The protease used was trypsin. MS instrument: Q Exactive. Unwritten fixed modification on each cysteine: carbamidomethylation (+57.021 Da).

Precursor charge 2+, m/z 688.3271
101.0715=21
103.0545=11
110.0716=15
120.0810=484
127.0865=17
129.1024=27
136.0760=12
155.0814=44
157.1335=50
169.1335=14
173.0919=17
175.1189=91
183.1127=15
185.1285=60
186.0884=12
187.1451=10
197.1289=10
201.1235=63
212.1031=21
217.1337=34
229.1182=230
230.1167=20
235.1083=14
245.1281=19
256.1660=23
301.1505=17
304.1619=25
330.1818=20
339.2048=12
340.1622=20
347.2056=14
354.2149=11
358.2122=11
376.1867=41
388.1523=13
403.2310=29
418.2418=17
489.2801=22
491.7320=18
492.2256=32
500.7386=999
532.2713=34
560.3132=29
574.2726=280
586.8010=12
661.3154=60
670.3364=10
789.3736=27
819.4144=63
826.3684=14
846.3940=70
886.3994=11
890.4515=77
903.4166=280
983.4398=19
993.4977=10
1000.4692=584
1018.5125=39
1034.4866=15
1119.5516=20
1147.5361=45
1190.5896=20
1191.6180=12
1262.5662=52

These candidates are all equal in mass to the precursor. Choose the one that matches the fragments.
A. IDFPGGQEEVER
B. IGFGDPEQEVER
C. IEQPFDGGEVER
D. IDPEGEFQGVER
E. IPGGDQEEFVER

Candidate A. b and y ion matches: 15 for A, 6 for B, 5 for C, 7 for D and 5 for E.

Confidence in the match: confident, 99%
Peaks accounted for:
* 101.0715 = Imm-Q
* 120.0810 = Imm-F
* 127.0865 = int PG-28
* 155.0814 = int PG
* 175.1189 = y_1
* 186.0884 = int GQ
* 201.1235 = a_2
* 212.1031 = int PGG
* 217.1337 = int FP-28
* 229.1182 = b_2
* 245.1281 = int FP
* 304.1619 = y_2
* 340.1622 = int PGGQ
* 376.1867 = b_3
* 403.2310 = y_3
* 491.7320 = y_9-18(2+)
* 492.2256 = y_9-17(2+)
* 500.7386 = y_9(2+)
* 532.2713 = y_4
* 574.2726 = y_10(2+)
* 661.3154 = y_5
* 789.3736 = y_6
* 826.3684 = b_8-18
* 846.3940 = y_7
* 903.4166 = y_8
* 983.4398 = y_9-17
* 1000.4692 = y_9
* 1147.5361 = y_10
* 1262.5662 = y_11